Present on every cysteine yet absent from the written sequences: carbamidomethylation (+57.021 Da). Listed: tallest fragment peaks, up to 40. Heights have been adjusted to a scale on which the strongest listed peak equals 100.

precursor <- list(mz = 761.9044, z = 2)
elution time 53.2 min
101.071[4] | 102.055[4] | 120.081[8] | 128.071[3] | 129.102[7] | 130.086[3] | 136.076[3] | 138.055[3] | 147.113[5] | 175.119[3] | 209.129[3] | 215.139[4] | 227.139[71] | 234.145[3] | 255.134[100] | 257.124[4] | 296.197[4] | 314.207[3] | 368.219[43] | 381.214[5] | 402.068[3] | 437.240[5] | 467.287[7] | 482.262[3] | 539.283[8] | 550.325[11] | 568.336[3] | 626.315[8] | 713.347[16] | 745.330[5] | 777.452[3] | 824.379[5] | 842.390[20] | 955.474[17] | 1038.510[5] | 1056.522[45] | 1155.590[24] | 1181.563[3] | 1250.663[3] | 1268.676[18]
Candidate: (+26)-EVLVTIESSGTFSK
Reliability: fairly confident
Mods: an acetaldehyde adduct on the N-terminus
Error: +1.1 ppm
Bond coverage: 12 of 13
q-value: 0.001
Source protein: Pregnancy zone protein (Pzp, Q61838)
Species: Mus musculus
Neutral mass: 1521.794 Da
Stretches of unproven order: E1-V2
What each peak is: [(102.055, "immonium E"), (120.081, "immonium F"), (128.071, "a1"), (129.102, "y1-H2O"), (130.086, "y1-NH3"), (147.113, "y1"), (215.139, "TI internal"), (227.139, "a2"), (234.145, "y2"), (255.134, "b2"), (296.197, "LVT-H2O internal"), (314.207, "LVT internal"), (368.219, "b3"), (381.214, "y3"), (467.287, "b4"), (482.262, "y4"), (539.283, "y5"), (550.325, "b5-H2O"), (568.336, "b5"), (626.315, "y6"), (713.347, "y7"), (824.379, "y8-H2O"), (842.390, "y8"), (955.474, "y9"), (1038.510, "y10-H2O"), (1056.522, "y10"), (1155.590, "y11"), (1250.663, "y12-H2O"), (1268.676, "y12")]

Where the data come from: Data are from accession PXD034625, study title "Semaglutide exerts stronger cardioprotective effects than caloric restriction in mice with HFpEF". Source species: Mus musculus. Conditions of this sample: material: blood plasma. Digestion enzyme: trypsin. Frag. method: HCD.